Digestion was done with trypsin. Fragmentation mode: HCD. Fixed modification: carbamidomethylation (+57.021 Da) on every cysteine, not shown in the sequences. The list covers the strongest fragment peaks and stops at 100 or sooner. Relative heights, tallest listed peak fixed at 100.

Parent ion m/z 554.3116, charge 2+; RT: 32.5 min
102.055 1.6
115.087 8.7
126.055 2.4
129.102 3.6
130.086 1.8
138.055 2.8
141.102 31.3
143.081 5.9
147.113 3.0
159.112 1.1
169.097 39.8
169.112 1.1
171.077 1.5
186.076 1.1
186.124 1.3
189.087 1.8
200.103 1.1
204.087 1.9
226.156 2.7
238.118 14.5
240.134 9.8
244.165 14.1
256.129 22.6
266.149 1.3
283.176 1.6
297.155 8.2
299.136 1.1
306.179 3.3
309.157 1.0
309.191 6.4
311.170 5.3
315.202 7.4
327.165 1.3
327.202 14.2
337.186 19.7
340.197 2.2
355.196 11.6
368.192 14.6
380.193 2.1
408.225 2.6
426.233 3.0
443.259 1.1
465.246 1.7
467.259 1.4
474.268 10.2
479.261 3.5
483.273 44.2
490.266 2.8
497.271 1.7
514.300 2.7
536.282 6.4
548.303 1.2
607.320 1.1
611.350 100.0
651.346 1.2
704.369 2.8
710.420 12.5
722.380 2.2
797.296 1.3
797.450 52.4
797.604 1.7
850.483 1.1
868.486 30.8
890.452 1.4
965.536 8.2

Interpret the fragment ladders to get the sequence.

The neutral mass calculated from the precursor m/z 554.3116 and charge 2+ is 1106.609 Da.

y-ion ladder, read starting at the C-terminus, from H2O plus a proton (19.018):
y1 147.113: +128.095 = K
y2 244.165: +97.052 = P
y3 315.202: +71.037 = A
y4 443.259: +128.057 = Q
y5 514.300: +71.041 = A
y6 611.350: +97.050 = P
y7 710.420: +99.070 = V
y8 797.450: +87.030 = S
y9 868.486: +71.036 = A
y10 965.536: +97.050 = P
The gap from the last y ion to the whole peptide (MH+) is 142.08, which corresponds to tentatively A + A

The b ladder begins at 1.007 (a proton) and is read from the N-terminus:
b2 143.081: +142.074 = tentatively A + A
b3 240.134: +97.053 = P
b4 311.170: +71.036 = A
b6 497.271: +186.101 = a gap that fits S + V (order open)

Result: <gap 142.074>PASVPAQAPK, incomplete where a mass is shown.

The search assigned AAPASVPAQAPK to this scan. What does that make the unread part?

142.074 Da is AA, whose residues add up to 142.074.
Calculated mass 1106.608 Da; observed 1106.609 Da.

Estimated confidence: 99%
Peak annotations:
mz,ion
115.087,a2
129.102,y1-H2O
130.086,y1-NH3
141.102,internal-AP-CO
143.081,b2
147.113,y1
169.097,internal-AP
200.103,internal-AQ
226.156,y2-H2O
238.118,internal-PAS-H2O
240.134,b3
244.165,y2
256.129,internal-PAS
283.176,a4
297.155,internal-PAQ
306.179,y6++
311.170,b4
315.202,y3
327.165,internal-APAS
355.196,internal-PASV
368.192,internal-PAQA
380.193,b5-H2O
426.233,y4-NH3
443.259,y4
465.246,internal-PAQAP
474.268,y10-H2O++
479.261,b6-H2O
483.273,y10++
497.271,b6
514.300,y5
611.350,y6
710.420,y7
797.450,y8
850.483,y9-H2O
868.486,y9
965.536,y10